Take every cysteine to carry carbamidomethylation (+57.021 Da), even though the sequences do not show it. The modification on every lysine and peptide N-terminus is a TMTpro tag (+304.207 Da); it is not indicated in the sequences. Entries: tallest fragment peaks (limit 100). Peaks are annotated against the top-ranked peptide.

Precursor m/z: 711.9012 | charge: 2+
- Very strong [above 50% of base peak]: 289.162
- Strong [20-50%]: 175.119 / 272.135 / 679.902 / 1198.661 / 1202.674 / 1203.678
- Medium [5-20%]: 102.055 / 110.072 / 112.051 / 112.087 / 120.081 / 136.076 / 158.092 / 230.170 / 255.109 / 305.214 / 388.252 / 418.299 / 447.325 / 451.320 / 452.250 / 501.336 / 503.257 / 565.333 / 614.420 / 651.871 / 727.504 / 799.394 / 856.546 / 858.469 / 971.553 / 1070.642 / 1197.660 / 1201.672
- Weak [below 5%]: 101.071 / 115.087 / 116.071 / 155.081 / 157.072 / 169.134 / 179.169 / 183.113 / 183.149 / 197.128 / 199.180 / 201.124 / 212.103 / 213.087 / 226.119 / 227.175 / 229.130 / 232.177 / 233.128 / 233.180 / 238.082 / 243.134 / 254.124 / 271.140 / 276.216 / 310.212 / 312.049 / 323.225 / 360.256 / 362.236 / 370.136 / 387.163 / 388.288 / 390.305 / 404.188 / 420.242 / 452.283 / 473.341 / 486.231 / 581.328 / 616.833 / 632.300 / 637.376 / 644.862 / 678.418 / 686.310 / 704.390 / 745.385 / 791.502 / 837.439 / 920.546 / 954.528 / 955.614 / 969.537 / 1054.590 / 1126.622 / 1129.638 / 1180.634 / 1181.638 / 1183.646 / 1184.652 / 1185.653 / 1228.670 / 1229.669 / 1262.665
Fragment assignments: y1 (175.119); y2 (289.162); y3 (404.188); y4 (503.257); y5 (632.300); y6 (745.385); y7 (858.469); y8 (971.553); b1 (452.250); b2 (565.333); b3 (678.418); b4 (791.502); b5 (920.546); y1-NH3 (158.092); y2-NH3 (272.135); y3-NH3 (387.163); y4-NH3 (486.231); y8-NH3 (954.528); b2-CH4SO (501.336); b3-CH4SO (614.420); b4-CH4SO (727.504); b5-CH4SO (856.546); b6-CH4SO (955.614); b7-CH4SO (1070.642); precursor-CH4SO^2 (679.902); imm. E (102.055); imm. R-NH3 (112.087); tag ion (305.214)
Best match: M[Oxidation]ILLEVN[Deamidated]NR, 99%
Mods: oxidation on M1 and deamidation on N7; Calculated mass: 1421.7873 Da; Error: +0.4 ppm; Explained intensity: 46%; Bonds covered: 8 of 8; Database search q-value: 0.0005; Protein: Actin-related protein 2/3 complex subunit 2 (ARPC2, O15144); Location: 1-9; Observed mass: 1421.788 Da

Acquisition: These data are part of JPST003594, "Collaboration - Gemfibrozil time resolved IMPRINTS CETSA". The sample was sourced from Homo sapiens. Sample details: strain: PC3; fraction: 8. Digest: trypsin. The fragmentation method was HCD, and the measurements were made on Q Exactive.